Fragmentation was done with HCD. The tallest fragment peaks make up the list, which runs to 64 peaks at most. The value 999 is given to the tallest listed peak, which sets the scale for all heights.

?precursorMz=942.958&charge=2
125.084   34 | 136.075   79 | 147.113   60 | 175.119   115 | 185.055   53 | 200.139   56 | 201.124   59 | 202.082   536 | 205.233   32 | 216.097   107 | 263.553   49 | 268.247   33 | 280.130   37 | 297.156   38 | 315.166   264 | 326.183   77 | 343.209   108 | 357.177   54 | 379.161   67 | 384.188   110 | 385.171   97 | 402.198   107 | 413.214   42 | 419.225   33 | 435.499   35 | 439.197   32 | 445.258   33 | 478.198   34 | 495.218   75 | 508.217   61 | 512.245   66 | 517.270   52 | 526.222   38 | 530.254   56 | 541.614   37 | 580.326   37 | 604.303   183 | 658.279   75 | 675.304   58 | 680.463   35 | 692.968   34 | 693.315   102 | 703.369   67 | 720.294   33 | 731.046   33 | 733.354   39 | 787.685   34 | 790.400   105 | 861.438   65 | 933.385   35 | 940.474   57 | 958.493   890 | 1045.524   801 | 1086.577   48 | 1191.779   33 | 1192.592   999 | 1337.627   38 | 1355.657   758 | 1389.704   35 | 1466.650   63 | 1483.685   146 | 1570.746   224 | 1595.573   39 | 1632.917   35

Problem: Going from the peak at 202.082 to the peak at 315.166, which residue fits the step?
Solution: The residue matching the gap of 113.084 is leucine or isoleucine (L/I), residue mass 113.084.

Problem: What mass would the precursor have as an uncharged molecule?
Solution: (m/z − 1.00728) × 2 = 1883.901 Da.

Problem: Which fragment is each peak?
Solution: 136.075 imm(Y) | 175.119 y1 | 185.055 b2-NH3 | 201.124 int LS | 202.082 b2 | 216.097 int SQ | 297.156 b3-H2O | 315.166 b3 | 326.183 y3-NH3 | 343.209 y3 | 379.161 int SQY | 384.188 b4-H2O | 385.171 b4-NH3 | 402.198 b4 | 413.214 y4-NH3 | 439.197 int QYF | 512.245 b5-H2O | 517.270 y5 | 530.254 b5 | 604.303 y6 | 675.304 b6-H2O | 693.315 b6 | 703.369 y7 | 733.354 y14-H2O²⁺ | 790.400 y8 | 861.438 y9 | 940.474 y10-H2O | 958.493 y10 | 1045.524 y11 | 1192.592 y12 | 1355.657 y13 | 1570.746 y15

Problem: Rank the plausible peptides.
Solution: {"SNLSQYFSPASVSSSPAR": "very high"}

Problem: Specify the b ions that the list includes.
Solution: b2, b3, b4, b5 and b6.

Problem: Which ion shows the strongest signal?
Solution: The peak at m/z 1192.592 belongs to y12, i.e. the last 12 residues (FSPASVSSSPAR), charge 1+.

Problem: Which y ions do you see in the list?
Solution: y1, y3, y5, y6, y7, y8, y9, y10, y11, y12, y13 and y15.